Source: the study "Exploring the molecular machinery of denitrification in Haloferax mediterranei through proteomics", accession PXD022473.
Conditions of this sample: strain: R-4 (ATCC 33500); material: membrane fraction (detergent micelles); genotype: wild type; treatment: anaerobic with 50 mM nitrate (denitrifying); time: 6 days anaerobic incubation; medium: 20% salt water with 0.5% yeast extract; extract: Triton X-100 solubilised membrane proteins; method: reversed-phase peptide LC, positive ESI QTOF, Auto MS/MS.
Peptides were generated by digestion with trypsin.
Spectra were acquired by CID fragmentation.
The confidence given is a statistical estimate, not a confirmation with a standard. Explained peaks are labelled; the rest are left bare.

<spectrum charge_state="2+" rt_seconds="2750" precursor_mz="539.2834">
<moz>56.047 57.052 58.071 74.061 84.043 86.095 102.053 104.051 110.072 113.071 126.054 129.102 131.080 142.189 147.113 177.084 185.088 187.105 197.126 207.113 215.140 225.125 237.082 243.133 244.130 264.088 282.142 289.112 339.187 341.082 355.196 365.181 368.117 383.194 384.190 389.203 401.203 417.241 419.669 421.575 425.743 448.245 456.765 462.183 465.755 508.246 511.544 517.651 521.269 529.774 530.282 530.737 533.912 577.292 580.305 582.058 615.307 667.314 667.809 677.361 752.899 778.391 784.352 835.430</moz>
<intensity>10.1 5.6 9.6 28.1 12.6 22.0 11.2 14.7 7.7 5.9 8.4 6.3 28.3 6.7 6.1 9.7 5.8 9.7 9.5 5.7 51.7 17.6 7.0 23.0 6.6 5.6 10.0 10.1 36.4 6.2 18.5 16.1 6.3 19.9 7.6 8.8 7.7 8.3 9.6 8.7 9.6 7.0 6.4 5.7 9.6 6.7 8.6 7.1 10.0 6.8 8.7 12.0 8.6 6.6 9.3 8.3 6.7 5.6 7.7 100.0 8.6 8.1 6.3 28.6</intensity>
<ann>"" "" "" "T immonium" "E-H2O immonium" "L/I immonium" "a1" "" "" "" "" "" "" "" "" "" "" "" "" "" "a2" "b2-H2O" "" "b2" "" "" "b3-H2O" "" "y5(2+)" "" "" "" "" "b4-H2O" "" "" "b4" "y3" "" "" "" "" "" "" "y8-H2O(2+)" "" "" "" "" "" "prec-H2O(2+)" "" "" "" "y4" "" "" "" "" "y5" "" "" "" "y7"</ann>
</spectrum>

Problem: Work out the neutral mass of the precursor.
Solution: Take the m/z, subtract 1.00728, multiply what remains by 2, and you get 1076.552 Da.

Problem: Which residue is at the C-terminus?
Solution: R, that is, arginine.

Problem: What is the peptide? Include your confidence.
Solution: EIGTPYLER (fairly confident)

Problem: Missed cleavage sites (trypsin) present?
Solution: Zero missed sites.

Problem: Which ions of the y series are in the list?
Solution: y3, y4, y5 and y7.

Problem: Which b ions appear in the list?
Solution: b2 and b4.

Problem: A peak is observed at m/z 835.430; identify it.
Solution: The annotation at m/z 835.430 is y7, which stands for the last 7 residues (GTPYLER), charge 1+.